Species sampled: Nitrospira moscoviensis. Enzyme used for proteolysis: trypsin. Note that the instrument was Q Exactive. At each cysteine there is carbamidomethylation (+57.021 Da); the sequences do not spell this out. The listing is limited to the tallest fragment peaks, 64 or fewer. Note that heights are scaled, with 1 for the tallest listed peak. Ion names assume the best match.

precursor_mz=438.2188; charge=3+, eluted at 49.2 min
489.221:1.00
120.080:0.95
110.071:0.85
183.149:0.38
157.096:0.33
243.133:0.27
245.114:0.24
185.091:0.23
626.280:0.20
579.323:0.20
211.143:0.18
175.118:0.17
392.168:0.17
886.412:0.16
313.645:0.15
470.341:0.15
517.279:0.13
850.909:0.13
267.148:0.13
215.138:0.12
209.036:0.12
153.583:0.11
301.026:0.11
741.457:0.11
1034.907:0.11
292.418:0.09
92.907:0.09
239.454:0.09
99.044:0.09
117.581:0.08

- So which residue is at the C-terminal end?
  It is arginine (R).

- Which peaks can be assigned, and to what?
  y4 at 489.22 | imm F at 120.08 | imm H at 110.07 | int. PL-CO at 183.15 | a2 at 157.10 | int. LE at 243.13 | y4^2+ at 245.11 | b2 at 185.09 | y5 at 626.28 | int. PL at 211.14 | y1 at 175.12 | y3 at 392.17 | y5^2+ at 313.65 | int. LE-CO at 215.14

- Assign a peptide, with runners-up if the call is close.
  SPLELFHPGCR [0.99]

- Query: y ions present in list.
  y1, y3, y4 and y5.

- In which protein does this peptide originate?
  histidine kinase (NITMOv2_3991, A0A0K2GHE1), residues 331 to 341.